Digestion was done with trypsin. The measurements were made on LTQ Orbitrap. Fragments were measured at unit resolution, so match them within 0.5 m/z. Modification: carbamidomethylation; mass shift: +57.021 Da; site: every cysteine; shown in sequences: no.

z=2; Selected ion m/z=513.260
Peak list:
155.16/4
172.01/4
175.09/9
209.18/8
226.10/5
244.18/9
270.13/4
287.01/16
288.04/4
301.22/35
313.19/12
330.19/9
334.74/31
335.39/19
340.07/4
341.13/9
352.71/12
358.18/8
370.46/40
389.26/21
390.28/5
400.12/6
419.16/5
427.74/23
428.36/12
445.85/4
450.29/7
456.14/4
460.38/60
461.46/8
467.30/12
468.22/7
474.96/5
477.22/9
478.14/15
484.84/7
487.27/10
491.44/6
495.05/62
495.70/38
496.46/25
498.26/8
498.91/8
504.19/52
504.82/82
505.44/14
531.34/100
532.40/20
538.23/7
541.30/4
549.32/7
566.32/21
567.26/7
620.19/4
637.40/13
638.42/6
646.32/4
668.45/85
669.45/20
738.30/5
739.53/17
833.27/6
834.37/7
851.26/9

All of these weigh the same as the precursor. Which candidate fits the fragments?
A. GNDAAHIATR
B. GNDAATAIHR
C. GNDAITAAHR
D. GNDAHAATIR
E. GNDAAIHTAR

Option D. Matched fragment ions of the b and y series: 14 for A, 12 for B, 11 for C, 19 for D and 13 for E.

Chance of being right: 99%
Peak identities: 175.09: y1, 389.26: y3, 460.38: y4, 531.34: y5, 668.45: y6, 334.74: y6^2, 739.53: y7, 370.46: y7^2, 427.74: y8^2, 484.84: y9^2, 172.01: b2, 287.01: b3, 358.18: b4, 566.32: b6, 637.40: b7, 738.30: b8, 155.16: b2-NH3, 270.13: b3-NH3, 341.13: b4-NH3, 477.22: b5-H2O, 478.14: b5-NH3, 549.32: b6-NH3, 834.37: b9-NH3, 330.19: a4, 467.30: a5, 504.19: precursor-H2O^2, 390.28: y3 13C, 461.46: y4 13C, 532.40: y5 13C, 567.26: b6 13C, 638.42: b7 13C, 669.45: y6 13C